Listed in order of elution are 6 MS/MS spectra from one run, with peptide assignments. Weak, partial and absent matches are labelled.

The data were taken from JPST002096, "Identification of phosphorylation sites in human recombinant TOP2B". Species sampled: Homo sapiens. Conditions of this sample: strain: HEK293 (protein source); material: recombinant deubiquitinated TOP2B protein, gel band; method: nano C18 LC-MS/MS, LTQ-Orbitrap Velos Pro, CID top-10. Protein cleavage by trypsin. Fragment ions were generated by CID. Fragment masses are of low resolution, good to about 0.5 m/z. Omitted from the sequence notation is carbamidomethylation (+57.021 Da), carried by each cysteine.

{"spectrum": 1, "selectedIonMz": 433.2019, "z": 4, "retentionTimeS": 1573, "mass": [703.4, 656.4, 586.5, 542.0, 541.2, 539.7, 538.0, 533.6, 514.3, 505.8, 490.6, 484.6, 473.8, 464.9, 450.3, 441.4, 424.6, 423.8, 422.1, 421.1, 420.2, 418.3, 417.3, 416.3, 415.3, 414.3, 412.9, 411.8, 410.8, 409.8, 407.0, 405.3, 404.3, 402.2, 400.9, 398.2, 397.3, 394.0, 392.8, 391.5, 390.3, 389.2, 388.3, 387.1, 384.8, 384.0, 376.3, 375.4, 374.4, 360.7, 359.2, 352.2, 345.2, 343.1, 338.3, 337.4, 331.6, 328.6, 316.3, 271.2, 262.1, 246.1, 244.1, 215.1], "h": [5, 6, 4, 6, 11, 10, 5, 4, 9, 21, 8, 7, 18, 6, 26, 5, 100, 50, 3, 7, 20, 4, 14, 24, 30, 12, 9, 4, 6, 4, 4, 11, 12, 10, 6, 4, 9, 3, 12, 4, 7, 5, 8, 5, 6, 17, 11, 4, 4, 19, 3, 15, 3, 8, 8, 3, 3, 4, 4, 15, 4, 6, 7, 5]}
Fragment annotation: 397.3 [y3]; 541.2 [y5]; 271.2 [y5++]; 656.4 [y6]; 392.8 [y7++]; 450.3 [y8++]; 514.3 [y9++]; 703.4 [b6]; 473.8 [b8++]
Match: IM(ox)IMT(-h2o)DQDQDGSHIK
Conf.: 35%
Also possible: IM(ox)IMTD(-h2o)QDQDGSHIK (prob. 35%); IMIM(ox)T(-h2o)DQDQDGSHIK (prob. 15%)
Localization is not certain.

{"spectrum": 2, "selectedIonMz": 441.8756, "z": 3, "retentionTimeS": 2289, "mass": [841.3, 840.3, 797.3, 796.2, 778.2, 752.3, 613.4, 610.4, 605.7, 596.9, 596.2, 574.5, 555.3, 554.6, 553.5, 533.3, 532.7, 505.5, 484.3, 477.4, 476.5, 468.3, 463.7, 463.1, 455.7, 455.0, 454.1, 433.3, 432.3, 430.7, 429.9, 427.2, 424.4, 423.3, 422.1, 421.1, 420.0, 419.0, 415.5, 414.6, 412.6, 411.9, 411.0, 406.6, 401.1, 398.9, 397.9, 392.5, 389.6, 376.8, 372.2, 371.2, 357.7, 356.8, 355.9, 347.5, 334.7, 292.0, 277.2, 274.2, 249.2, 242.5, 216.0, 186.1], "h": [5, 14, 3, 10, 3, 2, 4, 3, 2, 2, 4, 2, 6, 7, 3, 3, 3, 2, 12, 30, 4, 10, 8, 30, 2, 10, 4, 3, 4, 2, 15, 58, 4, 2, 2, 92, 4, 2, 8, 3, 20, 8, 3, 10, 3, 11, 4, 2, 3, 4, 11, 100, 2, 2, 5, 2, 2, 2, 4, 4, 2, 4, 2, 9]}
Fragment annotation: 274.2 [y2]; 371.2 [y3]; 186.1 [y3++]; 484.3 [y4]; 613.4 [y5]; 216.0 [b2]; 840.3 [b7]; 421.1 [b7++]; 477.4 [b8++]; 411.9 [b7-H2O++]; 468.3 [b8-H2O++]; 372.2 [y3 M+1]; 841.3 [b7 M+1]
Match: NTVEITELPVR + an iron(III) ion in place of three protons (+52.911 Da) (site open)
Conf.: 90%
Source protein: DNA topoisomerase 2-beta (TOP2B, Q02880)

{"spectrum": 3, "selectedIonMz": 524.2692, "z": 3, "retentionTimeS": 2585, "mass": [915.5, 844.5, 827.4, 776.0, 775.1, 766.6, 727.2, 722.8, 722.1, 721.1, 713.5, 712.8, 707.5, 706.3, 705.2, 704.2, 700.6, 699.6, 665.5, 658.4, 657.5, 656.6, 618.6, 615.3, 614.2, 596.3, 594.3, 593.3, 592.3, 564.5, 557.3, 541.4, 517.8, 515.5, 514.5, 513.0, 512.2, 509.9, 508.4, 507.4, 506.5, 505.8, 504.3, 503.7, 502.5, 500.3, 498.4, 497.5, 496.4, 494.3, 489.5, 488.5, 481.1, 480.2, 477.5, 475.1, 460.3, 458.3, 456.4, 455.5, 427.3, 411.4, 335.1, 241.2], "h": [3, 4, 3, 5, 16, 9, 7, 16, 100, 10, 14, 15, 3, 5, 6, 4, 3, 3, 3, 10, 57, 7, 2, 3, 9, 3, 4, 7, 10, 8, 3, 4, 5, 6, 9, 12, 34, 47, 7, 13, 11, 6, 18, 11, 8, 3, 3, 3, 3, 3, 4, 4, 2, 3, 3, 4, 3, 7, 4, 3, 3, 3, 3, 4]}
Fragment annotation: 335.1 [y3]; 614.2 [y6]; 915.5 [y9]; 458.3 [y9++]; 564.5 [y11++]; 657.5 [y12++]; 722.1 [y13++]; 656.6 [b5]; 713.5 [b6]; 844.5 [b7]; 596.3 [y6-H2O]; 712.8 [b13++ or y13-H2O++]; 615.3 [y6 M+1]
Match: KEWLVGMLGAESTK plus a sodium ion in place of a proton (+21.982 Da), site not determined
Conf.: 90%
Source protein: DNA topoisomerase 2-beta (TOP2B, Q02880)

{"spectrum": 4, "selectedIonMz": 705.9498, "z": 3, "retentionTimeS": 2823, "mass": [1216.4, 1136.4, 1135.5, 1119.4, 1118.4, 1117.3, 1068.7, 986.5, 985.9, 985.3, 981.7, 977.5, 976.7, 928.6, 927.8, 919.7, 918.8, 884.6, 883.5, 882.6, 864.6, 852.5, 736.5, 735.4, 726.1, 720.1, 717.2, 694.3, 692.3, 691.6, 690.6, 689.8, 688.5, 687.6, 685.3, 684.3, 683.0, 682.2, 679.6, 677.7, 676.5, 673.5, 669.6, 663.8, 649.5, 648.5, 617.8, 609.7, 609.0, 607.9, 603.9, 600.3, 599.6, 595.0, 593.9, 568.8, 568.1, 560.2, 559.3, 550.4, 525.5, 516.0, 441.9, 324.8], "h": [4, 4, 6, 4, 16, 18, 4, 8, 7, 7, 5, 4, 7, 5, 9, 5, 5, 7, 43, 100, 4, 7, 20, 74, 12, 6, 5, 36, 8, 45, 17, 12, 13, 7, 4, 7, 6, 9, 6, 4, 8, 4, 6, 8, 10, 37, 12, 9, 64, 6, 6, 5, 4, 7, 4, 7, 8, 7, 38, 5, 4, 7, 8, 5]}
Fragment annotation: 648.5 [y6]; 735.4 [y7]; 882.6 [y8]; 981.7 [y9]; 1068.7 [y10]; 927.8 [y17++]; 1135.5 [b10]; 568.1 [b10++]; 617.8 [b11++]; 691.6 [b12++]; 864.6 [y8-H2O]; 1117.3 [b10-H2O]; 559.3 [b10-H2O++]; 1216.4 [b11-H2O]; 609.0 [b11-H2O++]; 682.2 [b12-H2O++]; 726.1 [b13-H2O++]; 649.5 [y6 M+1]; 736.5 [y7 M+1]; 883.5 [y8 M+1]; 1118.4 [b10-H2O M+1]; 1136.4 [b10 M+1]
Match: FDSNEEDSASVFSPSFGLK and an iron(III) ion in place of three protons (+52.911 Da), position not fixed by the fragments
Conf.: 90%
Source protein: DNA topoisomerase 2-beta (TOP2B, Q02880)

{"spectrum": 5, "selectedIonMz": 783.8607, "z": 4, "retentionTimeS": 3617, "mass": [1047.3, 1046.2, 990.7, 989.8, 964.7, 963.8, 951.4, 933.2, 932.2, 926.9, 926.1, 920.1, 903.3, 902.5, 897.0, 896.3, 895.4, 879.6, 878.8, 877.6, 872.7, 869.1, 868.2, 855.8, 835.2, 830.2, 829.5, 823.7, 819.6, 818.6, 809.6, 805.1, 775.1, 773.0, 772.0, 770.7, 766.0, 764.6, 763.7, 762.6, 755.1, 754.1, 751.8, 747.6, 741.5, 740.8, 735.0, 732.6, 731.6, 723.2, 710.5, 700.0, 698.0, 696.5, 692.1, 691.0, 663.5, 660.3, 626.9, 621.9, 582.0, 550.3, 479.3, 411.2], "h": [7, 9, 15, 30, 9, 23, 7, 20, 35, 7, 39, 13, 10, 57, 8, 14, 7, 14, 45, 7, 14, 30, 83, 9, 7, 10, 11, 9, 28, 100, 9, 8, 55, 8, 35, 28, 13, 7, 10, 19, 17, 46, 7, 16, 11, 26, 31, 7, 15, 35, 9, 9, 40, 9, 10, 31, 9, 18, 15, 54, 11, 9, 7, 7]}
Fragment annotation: 479.3 [y5]; 550.3 [y6]; 663.5 [y7]; 877.6 [y9]; 582.0 [y11++]; 710.5 [y13++]; 754.1 [y14++]; 818.6 [y15++]; 868.2 [y16++]; 932.2 [y17++]; 621.9 [y17+++]; 989.8 [y18++]; 660.3 [y18+++]; 1046.2 [y19++]; 698.0 [y19+++]; 878.8 [y23+++]; 902.5 [y24+++]; 926.1 [y25+++]; 700.0 [b12++]; 411.2 [b4-H2O]; 895.4 [b8-H2O]; 805.1 [b14-H2O++]
Match: EDLAAFVEELDKVESQEREDVLAGMSGK with a calcium ion in place of two protons (+37.947 Da); the site is not settled
Conf.: 90%
Source protein: DNA topoisomerase 2-beta (TOP2B, Q02880)

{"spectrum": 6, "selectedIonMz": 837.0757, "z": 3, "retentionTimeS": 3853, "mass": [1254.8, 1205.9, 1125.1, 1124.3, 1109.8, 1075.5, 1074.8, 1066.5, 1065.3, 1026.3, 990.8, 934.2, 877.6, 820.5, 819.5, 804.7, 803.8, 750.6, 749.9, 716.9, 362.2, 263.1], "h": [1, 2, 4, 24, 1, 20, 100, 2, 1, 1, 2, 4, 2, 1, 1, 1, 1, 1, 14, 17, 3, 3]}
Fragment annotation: 1074.8 [y19++]; 1124.3 [y20++]; 263.1 [b2]; 362.2 [b3]
Match: VYVPALIFGQLLTSSNYDDDEK + a sodium ion in place of a proton (+21.982 Da) (site open)
Conf.: 40%